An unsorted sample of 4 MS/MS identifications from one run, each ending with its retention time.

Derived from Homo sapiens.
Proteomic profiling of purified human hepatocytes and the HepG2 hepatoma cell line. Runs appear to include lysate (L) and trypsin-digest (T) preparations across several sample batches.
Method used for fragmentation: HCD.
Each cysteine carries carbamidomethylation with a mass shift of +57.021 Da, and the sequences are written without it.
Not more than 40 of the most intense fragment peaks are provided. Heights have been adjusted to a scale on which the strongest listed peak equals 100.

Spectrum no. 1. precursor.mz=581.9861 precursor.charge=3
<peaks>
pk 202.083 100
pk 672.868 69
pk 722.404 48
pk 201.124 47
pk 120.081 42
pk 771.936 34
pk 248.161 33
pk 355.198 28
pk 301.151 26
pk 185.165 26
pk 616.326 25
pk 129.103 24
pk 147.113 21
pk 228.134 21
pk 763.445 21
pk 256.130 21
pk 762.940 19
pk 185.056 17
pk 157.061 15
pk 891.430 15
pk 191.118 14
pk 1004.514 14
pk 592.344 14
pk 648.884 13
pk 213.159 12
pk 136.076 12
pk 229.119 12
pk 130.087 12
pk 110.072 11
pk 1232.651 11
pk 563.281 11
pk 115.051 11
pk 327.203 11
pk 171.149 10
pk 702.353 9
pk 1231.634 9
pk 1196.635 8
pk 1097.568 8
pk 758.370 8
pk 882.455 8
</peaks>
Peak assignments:
* 129.103 = y1-H2O
* 130.087 = y1-NH3
* 147.113 = y1
* 185.056 = b2-NH3
* 185.165 = internal-VI-CO
* 202.083 = b2
* 213.159 = internal-VI
* 228.134 = internal-IN
* 248.161 = y2
* 301.151 = b3
* 327.203 = internal-VIN
* 563.281 = y4
* 616.326 = y10^2+
* 672.868 = y11^2+
* 722.404 = y12^2+
* 771.936 = y13^2+
* 891.430 = y7
* 1004.514 = y8
* 1231.634 = y10
Putative peptide: SNVVINLIGRDWETK 0.99
tR = 169.7 min

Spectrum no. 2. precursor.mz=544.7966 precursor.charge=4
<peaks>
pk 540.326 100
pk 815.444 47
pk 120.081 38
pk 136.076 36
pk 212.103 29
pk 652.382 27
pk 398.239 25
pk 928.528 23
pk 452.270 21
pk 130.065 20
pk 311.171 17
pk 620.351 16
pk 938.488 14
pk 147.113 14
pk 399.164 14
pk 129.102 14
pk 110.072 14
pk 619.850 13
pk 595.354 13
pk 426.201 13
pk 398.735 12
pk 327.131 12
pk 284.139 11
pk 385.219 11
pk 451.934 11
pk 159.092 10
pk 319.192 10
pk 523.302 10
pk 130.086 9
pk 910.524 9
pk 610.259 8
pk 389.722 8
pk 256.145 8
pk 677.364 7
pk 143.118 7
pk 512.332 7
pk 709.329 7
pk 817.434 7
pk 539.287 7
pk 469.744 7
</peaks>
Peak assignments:
* 110.072 = imm(H)
* 129.102 = y1-H2O
* 130.086 = y1-NH3
* 136.076 = imm(Y)
* 147.113 = y1
* 159.092 = imm(W)
* 212.103 = internal-NP
* 256.145 = internal-PW-CO
* 284.139 = internal-PW
* 311.171 = internal-PNV
* 319.192 = b6^2+
* 327.131 = internal-DPN
* 385.219 = y3
* 426.201 = internal-DPNV
* 469.744 = b8^2+
* 512.332 = a5
* 523.302 = b5-NH3
* 540.326 = b5
* 595.354 = y5
* 610.259 = internal-PWDPN
* 619.850 = y11^2+
* 620.351 = b6-NH3
* 652.382 = y6
* 677.364 = y12^2+
* 709.329 = internal-PWDPNV
* 815.444 = y7
* 910.524 = y8-H2O
* 928.528 = y8
* 938.488 = b8
Putative peptide: IRVGNPWDPNVLYGPLHTK 0.99
tR = 159.5 min

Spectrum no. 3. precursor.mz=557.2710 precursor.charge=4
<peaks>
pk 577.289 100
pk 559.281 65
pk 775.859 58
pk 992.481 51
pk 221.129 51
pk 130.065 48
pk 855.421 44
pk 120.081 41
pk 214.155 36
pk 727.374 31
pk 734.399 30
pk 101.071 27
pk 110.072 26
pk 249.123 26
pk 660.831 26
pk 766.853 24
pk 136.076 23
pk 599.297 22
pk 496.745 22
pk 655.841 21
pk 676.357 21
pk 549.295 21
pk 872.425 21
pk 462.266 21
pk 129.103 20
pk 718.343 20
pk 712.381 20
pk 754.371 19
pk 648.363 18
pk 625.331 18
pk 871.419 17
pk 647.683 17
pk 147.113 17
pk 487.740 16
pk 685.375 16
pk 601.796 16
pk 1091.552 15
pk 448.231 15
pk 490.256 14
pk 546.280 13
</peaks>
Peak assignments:
* 101.071 = imm(Q)
* 110.072 = imm(H)
* 120.081 = imm(F)
* 136.076 = imm(Y)
* 462.266 = y4
* 487.740 = y8-H2O^2+
* 490.256 = b3
* 496.745 = y8^2+
* 546.280 = y9^2+
* 549.295 = a4
* 559.281 = b4-H2O
* 577.289 = b4
* 601.796 = y10-NH3^2+
* 625.331 = y5
* 648.363 = a5
* 660.831 = y11^2+
* 676.357 = b5
* 718.343 = y12^2+
* 754.371 = y6
* 766.853 = y13-H2O^2+
* 775.859 = y13^2+
* 855.421 = y7
* 992.481 = y8
* 1091.552 = y9
Putative peptide: RFWSVDDTQVHTEYSSLR 0.99
tR = 123.9 min

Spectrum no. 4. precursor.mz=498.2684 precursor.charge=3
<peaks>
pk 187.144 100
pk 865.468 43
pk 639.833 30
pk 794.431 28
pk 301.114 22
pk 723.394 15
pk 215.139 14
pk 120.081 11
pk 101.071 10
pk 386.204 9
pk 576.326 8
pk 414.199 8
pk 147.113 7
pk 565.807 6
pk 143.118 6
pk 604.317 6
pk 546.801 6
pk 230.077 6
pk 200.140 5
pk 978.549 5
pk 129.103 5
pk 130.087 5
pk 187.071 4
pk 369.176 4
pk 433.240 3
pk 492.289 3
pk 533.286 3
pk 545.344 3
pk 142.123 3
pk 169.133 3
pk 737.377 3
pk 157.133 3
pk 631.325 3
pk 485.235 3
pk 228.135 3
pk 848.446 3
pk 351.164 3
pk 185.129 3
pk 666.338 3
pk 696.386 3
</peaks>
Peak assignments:
* 120.081 = imm(F)
* 129.103 = y1-H2O
* 130.087 = y1-NH3
* 147.113 = y1
* 157.133 = internal-LA-CO
* 185.129 = internal-LA
* 187.071 = internal-AD
* 187.144 = a2
* 200.140 = internal-NI-CO
* 215.139 = b2
* 228.135 = internal-NI
* 230.077 = internal-DN
* 301.114 = internal-ADN
* 414.199 = internal-LADN
* 433.240 = y7^2+
* 546.801 = y9^2+
* 576.326 = y4
* 604.317 = y10^2+
* 631.325 = y11-NH3^2+
* 639.833 = y11^2+
* 723.394 = y5
* 794.431 = y6
* 848.446 = y7-NH3
* 865.468 = y7
* 978.549 = y8
Putative peptide: TLADNIAAFSRWK 0.99
tR = 165.2 min